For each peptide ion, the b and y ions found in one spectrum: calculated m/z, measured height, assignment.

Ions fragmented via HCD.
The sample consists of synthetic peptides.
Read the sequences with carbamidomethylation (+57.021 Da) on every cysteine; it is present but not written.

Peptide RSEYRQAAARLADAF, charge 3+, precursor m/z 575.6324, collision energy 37
Mz:166.086 abundance:100.0 annotation:y(1)
Mz:237.123 abundance:24.3 annotation:y(2)
Mz:244.140 abundance:8.1 annotation:b(2)
Mz:346.677 abundance:62.1 annotation:b(5)²⁺
Mz:373.183 abundance:78.4 annotation:b(3)
Mz:410.707 abundance:10.8 annotation:b(6)²⁺
Mz:446.225 abundance:8.1 annotation:b(7)²⁺
Mz:453.246 abundance:2.7 annotation:y(9)²⁺
Mz:481.744 abundance:18.9 annotation:b(8)²⁺
Mz:517.262 abundance:18.9 annotation:b(9)²⁺
Mz:536.246 abundance:21.6 annotation:b(4)
Mz:595.313 abundance:5.4 annotation:b(10)²⁺
Mz:676.857 abundance:59.4 annotation:y(12)²⁺
Mz:687.373 abundance:10.8 annotation:b(12)²⁺
Mz:692.347 abundance:10.8 annotation:b(5)
Mz:741.378 abundance:5.4 annotation:y(13)²⁺
Mz:763.410 abundance:13.5 annotation:y(7)
Mz:780.406 abundance:5.4 annotation:b(14)²⁺
Mz:784.894 abundance:27.0 annotation:y(14)²⁺
Mz:834.447 abundance:18.9 annotation:y(8)
Mz:905.484 abundance:18.9 annotation:y(9)
Mz:1033.542 abundance:13.5 annotation:y(10)

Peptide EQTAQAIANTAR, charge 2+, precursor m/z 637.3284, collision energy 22
Mz:175.119 abundance:5.9 annotation:y(1)
Mz:246.156 abundance:7.4 annotation:y(2)
Mz:258.108 abundance:29.4 annotation:b(2)
Mz:347.204 abundance:11.8 annotation:y(3)
Mz:359.156 abundance:10.3 annotation:b(3)
Mz:422.735 abundance:7.4 annotation:y(8)²⁺
Mz:430.193 abundance:10.3 annotation:b(4)
Mz:458.254 abundance:4.4 annotation:y(9)²⁺
Mz:461.247 abundance:27.9 annotation:y(4)
Mz:508.778 abundance:10.3 annotation:y(10)²⁺
Mz:532.284 abundance:100.0 annotation:y(5)
Mz:558.252 abundance:8.8 annotation:b(5)
Mz:572.807 abundance:2.9 annotation:y(11)²⁺
Mz:629.289 abundance:17.7 annotation:b(6)
Mz:645.368 abundance:66.2 annotation:y(6)
Mz:716.405 abundance:85.3 annotation:y(7)
Mz:742.373 abundance:10.3 annotation:b(7)
Mz:813.410 abundance:2.9 annotation:b(8)
Mz:844.464 abundance:58.8 annotation:y(8)
Mz:915.501 abundance:23.5 annotation:y(9)
Mz:1016.548 abundance:39.7 annotation:y(10)

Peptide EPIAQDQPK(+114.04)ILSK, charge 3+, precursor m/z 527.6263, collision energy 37
Mz:147.113 abundance:35.0 annotation:y(1)
Mz:227.103 abundance:3.0 annotation:b(2)
Mz:234.145 abundance:81.0 annotation:y(2)
Mz:347.229 abundance:47.0 annotation:y(3)
Mz:400.255 abundance:57.0 annotation:y(6)²⁺
Mz:460.313 abundance:39.0 annotation:y(4)
Mz:539.282 abundance:4.0 annotation:b(5)
Mz:621.346 abundance:2.0 annotation:y(10)²⁺
Mz:654.309 abundance:2.0 annotation:b(6)
Mz:702.451 abundance:15.0 annotation:y(5)
Mz:782.368 abundance:2.0 annotation:b(7)
Mz:799.504 abundance:100.0 annotation:y(6)
Mz:927.562 abundance:4.0 annotation:y(7)
Mz:1042.589 abundance:18.0 annotation:y(8)
Mz:1170.648 abundance:1.0 annotation:y(9)
Mz:1241.685 abundance:2.0 annotation:y(10)

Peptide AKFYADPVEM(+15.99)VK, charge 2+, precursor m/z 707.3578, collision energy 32
Mz:147.113 abundance:18.0 annotation:y(1)
Mz:200.139 abundance:73.0 annotation:b(2)
Mz:246.181 abundance:5.0 annotation:y(2)
Mz:347.208 abundance:43.0 annotation:b(3)
Mz:359.694 abundance:1.0 annotation:y(6)²⁺
Mz:393.217 abundance:17.0 annotation:y(3)
Mz:417.207 abundance:1.0 annotation:y(7)²⁺
Mz:510.271 abundance:15.0 annotation:b(4)
Mz:522.259 abundance:15.0 annotation:y(4)
Mz:581.308 abundance:8.0 annotation:b(5)
Mz:621.328 abundance:3.0 annotation:y(5)
Mz:671.839 abundance:10.0 annotation:y(11)²⁺
Mz:696.335 abundance:15.0 annotation:b(6)
Mz:718.380 abundance:100.0 annotation:y(6)
Mz:833.407 abundance:25.0 annotation:y(7)
Mz:892.456 abundance:3.0 annotation:b(8)
Mz:904.444 abundance:34.0 annotation:y(8)
Mz:1021.499 abundance:3.0 annotation:b(9)
Mz:1067.508 abundance:35.0 annotation:y(9)
Mz:1168.534 abundance:2.0 annotation:b(10)
Mz:1214.576 abundance:38.0 annotation:y(10)

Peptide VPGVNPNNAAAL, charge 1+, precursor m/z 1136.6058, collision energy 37
Mz:132.102 abundance:2.0 annotation:y(1)
Mz:197.128 abundance:16.0 annotation:b(2)
Mz:203.139 abundance:4.0 annotation:y(2)
Mz:254.150 abundance:100.0 annotation:b(3)
Mz:274.176 abundance:2.0 annotation:y(3)
Mz:353.218 abundance:15.0 annotation:b(4)
Mz:467.261 abundance:60.0 annotation:b(5)
Mz:564.314 abundance:4.0 annotation:b(6)
Mz:670.352 abundance:18.0 annotation:y(7)
Mz:678.357 abundance:9.0 annotation:b(7)
Mz:784.395 abundance:2.0 annotation:y(8)
Mz:792.400 abundance:8.0 annotation:b(8)
Mz:863.437 abundance:5.0 annotation:b(9)
Mz:934.474 abundance:3.0 annotation:b(10)
Mz:1037.537 abundance:4.0 annotation:y(11)